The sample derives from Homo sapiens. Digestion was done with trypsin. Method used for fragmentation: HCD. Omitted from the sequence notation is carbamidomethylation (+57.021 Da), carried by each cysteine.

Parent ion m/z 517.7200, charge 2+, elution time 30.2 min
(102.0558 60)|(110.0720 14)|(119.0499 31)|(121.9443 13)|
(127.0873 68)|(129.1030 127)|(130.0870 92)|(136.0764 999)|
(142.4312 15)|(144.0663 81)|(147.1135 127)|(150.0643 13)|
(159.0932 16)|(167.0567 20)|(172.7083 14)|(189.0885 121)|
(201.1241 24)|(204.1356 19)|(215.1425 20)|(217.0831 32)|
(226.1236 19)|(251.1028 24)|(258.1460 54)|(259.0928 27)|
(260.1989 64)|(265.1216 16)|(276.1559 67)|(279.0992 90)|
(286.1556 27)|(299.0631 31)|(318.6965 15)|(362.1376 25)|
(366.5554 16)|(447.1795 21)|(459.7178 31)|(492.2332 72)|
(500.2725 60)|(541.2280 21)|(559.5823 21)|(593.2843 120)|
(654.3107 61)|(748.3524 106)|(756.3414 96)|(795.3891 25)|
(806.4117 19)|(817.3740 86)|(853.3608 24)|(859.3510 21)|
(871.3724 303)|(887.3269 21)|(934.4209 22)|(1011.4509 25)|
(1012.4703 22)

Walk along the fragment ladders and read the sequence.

Converting the precursor at m/z 517.7200 (2+) to neutral mass gives 1033.425 Da.

Start at 19.018 (water plus a proton) and follow the y series from the C-terminus:
y1 147.1135: +128.0957 = K
y2 276.1559: +129.0424 = E
y4 492.2332: +216.0773 = possibly D + T, or E + S (order not shown)
y5 593.2843: +101.0511 = T
y6 756.3414: +163.0571 = Y
y7 871.3724: +115.0310 = perhaps D
The whole peptide (MH+) lies 163.06 above the last y ion, matching Y

From these steps alone: Y[115.0310 Da]YT[216.0773 Da]EK.

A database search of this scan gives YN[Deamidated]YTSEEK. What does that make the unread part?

The gap of 115.0310 is N[Deamidated], calculated 115.027.
The gap of 216.0773 is SE, calculated 216.075.
Whole peptide: calculated 1033.424 Da, measured 1033.425.

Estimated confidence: confident
Identified fragments: 102.0558 -> immonium E | 129.1030 -> y1-H2O | 130.0870 -> y1-NH3 | 136.0764 -> immonium Y | 147.1135 -> y1 | 189.0885 -> internal-TS | 217.0831 -> internal-SE | 251.1028 -> a2 | 258.1460 -> y2-H2O | 259.0928 -> internal-EE | 265.1216 -> internal-YT | 276.1559 -> y2 | 279.0992 -> b2 | 492.2332 -> y4 | 593.2843 -> y5 | 756.3414 -> y6 | 853.3608 -> y7-H2O | 871.3724 -> y7